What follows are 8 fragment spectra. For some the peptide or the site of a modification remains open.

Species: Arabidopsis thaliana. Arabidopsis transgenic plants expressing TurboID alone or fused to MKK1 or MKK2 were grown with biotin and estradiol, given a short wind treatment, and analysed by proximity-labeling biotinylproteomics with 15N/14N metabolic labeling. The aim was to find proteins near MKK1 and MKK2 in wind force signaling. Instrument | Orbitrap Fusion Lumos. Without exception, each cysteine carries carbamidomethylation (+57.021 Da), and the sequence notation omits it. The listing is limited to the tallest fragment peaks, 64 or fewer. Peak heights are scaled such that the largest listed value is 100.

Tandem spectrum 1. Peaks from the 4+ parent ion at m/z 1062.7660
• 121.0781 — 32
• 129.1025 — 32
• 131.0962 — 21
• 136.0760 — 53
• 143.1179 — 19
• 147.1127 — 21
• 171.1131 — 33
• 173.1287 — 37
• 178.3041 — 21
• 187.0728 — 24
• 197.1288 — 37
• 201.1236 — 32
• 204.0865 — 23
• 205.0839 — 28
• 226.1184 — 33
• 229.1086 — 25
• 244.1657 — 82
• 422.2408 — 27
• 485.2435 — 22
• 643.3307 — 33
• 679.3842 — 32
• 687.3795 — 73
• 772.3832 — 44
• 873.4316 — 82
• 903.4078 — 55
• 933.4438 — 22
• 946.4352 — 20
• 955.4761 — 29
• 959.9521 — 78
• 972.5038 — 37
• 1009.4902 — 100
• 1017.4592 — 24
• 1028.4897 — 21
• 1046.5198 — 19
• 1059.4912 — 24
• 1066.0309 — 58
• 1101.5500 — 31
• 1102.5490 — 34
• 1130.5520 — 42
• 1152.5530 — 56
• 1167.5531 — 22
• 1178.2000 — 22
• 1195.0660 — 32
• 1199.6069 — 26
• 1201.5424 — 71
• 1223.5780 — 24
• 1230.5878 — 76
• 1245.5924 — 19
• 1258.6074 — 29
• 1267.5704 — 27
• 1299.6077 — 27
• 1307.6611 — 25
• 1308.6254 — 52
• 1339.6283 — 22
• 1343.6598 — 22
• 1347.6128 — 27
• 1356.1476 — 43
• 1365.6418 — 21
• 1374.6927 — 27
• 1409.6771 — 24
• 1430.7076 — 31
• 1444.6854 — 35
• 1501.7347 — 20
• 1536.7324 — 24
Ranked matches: no confident match
Observed mass: 4247.035 Da

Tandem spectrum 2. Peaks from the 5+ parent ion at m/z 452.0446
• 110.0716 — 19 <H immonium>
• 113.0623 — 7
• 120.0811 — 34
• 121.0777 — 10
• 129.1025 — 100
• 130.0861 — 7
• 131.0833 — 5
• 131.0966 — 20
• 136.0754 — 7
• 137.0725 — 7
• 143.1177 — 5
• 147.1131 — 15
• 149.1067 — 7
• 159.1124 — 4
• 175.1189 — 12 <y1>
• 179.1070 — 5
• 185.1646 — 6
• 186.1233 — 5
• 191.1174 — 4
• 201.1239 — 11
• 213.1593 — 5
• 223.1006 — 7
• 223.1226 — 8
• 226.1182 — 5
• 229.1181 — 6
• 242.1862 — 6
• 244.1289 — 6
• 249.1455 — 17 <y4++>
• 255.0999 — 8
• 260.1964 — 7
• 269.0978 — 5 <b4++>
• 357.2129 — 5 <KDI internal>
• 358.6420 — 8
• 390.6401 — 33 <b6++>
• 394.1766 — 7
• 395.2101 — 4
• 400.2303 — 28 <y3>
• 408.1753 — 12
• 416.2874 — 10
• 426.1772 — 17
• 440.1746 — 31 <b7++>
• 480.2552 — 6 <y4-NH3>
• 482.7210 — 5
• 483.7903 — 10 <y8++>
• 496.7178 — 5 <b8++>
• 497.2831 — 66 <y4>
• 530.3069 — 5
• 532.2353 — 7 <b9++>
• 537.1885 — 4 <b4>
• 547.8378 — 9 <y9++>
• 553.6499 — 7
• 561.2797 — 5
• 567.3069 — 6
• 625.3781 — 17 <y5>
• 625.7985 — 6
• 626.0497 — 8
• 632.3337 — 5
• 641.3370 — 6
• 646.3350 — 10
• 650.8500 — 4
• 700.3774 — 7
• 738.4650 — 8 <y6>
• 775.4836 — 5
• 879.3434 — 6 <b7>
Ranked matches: {"HM[Oxidation]DHENVIAVKDIIKPPQR": 0.99}
Calculated monoisotopic mass: 2255.1845 Da; Observed mass: 2255.187 Da

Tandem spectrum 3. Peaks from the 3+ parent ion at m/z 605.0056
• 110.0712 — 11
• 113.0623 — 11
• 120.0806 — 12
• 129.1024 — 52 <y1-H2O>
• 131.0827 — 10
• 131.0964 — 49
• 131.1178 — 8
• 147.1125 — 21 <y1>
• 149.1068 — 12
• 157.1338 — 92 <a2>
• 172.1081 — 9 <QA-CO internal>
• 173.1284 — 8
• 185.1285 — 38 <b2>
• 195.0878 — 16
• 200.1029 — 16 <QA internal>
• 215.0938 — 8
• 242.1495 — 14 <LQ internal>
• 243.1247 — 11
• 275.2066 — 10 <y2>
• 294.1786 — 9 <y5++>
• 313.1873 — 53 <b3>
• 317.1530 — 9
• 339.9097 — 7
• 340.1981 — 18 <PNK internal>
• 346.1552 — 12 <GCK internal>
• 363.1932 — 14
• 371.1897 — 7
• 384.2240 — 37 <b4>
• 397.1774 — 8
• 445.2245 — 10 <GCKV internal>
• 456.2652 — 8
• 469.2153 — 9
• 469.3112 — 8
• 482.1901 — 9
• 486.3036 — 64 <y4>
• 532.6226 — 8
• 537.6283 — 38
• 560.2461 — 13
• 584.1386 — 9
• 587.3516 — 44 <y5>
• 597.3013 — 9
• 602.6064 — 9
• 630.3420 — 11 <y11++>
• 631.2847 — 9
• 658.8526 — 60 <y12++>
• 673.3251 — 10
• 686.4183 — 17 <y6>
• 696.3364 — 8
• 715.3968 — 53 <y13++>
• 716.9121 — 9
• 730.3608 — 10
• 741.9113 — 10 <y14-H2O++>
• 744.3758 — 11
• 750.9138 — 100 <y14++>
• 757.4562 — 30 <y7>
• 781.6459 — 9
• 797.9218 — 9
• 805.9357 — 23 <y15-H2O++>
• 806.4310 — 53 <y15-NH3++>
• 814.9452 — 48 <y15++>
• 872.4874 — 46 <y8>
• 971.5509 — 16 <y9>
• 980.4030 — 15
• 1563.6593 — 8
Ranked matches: {"ALQALGCKVDAVTPNKK": 0.99}
Calculated monoisotopic mass: 1811.9928 Da; Observed mass: 1811.995 Da

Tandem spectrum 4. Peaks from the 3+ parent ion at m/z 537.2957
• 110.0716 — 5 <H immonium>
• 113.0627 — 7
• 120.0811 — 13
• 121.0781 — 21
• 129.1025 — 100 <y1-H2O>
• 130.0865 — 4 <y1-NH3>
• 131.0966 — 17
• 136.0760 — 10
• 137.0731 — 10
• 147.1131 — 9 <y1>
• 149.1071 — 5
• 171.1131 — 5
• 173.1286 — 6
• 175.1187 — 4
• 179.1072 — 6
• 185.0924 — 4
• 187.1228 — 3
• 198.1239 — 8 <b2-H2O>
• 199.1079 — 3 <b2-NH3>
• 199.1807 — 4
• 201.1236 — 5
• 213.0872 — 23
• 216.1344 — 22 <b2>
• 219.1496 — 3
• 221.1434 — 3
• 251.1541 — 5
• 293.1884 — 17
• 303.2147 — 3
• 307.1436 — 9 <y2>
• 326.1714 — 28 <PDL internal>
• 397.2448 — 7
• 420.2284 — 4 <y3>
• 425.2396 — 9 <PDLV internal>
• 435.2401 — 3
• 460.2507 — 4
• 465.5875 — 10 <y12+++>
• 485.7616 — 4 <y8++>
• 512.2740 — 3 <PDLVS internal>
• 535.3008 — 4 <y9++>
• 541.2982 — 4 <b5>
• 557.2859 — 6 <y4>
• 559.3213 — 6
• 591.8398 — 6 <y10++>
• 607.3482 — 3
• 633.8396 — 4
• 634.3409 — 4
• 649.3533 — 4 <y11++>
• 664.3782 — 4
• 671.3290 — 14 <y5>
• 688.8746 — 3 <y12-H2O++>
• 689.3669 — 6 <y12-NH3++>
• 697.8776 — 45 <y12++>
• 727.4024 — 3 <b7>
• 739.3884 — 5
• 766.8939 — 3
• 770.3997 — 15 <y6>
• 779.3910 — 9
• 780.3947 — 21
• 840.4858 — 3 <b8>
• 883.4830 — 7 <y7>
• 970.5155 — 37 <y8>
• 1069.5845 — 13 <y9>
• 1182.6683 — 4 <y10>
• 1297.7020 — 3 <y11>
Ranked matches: {"SKPDLVSLVNHLCK": 0.99}
Calculated monoisotopic mass: 1608.8658 Da; Observed mass: 1608.865 Da

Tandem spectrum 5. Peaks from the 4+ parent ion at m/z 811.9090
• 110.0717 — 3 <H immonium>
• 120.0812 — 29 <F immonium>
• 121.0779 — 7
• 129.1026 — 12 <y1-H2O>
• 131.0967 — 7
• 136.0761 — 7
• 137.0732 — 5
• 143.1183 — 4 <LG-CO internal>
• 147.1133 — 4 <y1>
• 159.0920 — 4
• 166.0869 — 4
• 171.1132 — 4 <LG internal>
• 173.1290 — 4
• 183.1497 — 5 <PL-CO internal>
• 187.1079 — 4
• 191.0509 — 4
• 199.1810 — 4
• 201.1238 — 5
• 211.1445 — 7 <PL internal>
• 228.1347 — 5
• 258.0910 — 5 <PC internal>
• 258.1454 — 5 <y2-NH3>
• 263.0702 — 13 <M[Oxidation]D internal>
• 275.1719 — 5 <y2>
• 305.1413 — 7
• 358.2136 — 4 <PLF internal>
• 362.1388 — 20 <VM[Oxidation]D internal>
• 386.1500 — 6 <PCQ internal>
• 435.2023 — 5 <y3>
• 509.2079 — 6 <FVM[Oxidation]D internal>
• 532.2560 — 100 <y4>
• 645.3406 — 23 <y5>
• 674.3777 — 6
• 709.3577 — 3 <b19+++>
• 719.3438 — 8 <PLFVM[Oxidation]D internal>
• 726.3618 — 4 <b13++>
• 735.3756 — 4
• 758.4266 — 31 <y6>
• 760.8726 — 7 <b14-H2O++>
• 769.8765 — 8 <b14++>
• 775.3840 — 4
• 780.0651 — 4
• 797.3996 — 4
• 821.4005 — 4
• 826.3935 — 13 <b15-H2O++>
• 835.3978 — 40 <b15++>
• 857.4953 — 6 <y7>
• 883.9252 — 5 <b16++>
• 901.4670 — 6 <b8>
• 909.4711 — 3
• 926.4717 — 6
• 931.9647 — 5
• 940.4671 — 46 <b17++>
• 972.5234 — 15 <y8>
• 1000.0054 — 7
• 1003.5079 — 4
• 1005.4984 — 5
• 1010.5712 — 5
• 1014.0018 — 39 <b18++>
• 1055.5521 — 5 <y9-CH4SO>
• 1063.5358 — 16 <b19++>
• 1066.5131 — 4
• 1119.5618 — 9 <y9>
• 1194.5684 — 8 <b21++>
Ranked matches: {"KSEQDTLVHLGNESMPLFVM[Oxidation]DVIIPCQK": 0.99}
Calculated monoisotopic mass: 3243.5978 Da; Observed mass: 3243.607 Da

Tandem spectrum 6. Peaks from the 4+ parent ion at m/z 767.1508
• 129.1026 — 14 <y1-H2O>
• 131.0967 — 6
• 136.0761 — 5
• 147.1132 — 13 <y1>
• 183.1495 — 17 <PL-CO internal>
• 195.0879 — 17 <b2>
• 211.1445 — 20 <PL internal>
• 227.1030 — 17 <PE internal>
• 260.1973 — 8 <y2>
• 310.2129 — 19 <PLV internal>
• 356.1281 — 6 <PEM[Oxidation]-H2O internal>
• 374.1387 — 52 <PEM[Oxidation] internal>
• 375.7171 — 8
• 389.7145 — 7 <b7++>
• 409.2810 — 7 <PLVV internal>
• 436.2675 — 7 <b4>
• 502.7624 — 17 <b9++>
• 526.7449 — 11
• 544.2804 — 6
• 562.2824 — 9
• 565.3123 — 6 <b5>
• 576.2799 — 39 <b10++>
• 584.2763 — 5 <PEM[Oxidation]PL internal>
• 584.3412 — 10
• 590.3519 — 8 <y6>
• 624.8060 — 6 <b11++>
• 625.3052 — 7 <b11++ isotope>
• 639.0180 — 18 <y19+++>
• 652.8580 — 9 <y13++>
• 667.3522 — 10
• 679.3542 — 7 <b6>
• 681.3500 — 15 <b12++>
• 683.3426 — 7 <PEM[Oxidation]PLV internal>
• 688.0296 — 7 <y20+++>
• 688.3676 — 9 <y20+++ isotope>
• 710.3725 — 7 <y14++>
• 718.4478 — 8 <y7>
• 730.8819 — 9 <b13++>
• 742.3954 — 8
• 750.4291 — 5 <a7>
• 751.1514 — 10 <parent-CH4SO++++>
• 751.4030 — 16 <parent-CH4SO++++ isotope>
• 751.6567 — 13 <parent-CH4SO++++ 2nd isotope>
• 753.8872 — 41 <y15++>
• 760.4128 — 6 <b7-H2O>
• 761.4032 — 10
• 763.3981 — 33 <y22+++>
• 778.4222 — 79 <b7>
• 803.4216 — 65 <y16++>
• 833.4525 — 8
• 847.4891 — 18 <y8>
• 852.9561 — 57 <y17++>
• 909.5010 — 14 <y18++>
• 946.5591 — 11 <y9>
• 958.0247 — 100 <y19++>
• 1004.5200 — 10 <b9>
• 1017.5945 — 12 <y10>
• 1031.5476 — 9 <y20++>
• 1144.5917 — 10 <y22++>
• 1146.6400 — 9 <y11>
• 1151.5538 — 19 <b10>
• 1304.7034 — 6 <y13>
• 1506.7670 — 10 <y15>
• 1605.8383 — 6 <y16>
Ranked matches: {"GHKIENVPEM[Oxidation]PLVVSDSAEAVEKTSAAIK": 0.99}
Calculated monoisotopic mass: 3064.5751 Da; Observed mass: 3064.574 Da

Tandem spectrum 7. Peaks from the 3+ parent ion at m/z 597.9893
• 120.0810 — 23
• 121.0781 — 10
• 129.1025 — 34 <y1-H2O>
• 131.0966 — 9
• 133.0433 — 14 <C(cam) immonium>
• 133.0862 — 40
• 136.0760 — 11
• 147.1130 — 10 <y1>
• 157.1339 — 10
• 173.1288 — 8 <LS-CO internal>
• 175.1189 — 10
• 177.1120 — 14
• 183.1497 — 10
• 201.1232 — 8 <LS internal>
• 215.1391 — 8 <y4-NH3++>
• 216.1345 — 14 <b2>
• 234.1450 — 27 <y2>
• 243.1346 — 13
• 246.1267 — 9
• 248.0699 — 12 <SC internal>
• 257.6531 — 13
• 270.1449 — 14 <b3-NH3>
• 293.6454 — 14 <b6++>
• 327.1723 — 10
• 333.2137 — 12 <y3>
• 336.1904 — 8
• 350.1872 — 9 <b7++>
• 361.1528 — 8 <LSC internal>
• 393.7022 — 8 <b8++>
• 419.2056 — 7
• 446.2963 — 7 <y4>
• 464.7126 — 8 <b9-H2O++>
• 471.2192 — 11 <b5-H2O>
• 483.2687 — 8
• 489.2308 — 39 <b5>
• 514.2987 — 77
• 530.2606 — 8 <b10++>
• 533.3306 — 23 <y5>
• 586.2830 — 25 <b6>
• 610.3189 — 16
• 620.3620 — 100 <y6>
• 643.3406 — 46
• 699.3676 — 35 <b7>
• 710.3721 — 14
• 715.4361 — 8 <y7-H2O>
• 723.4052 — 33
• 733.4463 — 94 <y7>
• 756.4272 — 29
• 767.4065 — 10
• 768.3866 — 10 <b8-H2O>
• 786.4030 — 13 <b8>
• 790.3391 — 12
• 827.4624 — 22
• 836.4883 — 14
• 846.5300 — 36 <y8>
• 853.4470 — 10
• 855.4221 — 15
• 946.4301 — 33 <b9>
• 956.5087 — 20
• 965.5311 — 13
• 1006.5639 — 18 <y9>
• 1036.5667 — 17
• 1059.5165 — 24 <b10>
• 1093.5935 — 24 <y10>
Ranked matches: {"SKASDPLSCLLSSLVSK": 0.99}
Calculated monoisotopic mass: 1790.9448 Da; Observed mass: 1790.946 Da

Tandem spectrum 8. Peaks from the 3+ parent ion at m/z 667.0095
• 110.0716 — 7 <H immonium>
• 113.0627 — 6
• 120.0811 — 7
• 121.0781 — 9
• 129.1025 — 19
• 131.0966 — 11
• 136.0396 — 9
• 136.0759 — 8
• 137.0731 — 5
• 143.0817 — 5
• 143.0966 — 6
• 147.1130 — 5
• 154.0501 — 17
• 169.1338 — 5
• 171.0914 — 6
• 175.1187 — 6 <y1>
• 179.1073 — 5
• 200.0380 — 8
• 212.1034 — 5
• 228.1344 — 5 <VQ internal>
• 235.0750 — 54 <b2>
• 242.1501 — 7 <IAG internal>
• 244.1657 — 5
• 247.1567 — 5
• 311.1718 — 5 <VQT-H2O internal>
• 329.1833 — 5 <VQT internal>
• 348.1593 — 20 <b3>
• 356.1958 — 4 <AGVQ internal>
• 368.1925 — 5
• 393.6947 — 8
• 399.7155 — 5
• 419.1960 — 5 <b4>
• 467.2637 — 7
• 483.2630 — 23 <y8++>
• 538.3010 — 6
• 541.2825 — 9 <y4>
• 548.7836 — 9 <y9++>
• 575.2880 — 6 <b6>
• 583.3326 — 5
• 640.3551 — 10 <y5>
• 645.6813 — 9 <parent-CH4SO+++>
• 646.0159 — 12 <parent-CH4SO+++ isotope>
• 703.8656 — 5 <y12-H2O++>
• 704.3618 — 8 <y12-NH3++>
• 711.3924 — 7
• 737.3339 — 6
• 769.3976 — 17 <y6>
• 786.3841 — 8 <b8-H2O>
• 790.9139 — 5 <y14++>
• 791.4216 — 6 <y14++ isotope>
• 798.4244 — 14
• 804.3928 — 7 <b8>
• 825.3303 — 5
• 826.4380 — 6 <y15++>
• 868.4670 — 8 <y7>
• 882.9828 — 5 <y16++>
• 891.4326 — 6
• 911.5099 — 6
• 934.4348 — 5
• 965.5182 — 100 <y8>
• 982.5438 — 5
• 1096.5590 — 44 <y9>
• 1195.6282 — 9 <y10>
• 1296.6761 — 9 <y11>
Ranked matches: {"SM[Oxidation]IAGVQTVMPVEVTQHR": 0.99}
Calculated monoisotopic mass: 1998.0027 Da; Observed mass: 1998.007 Da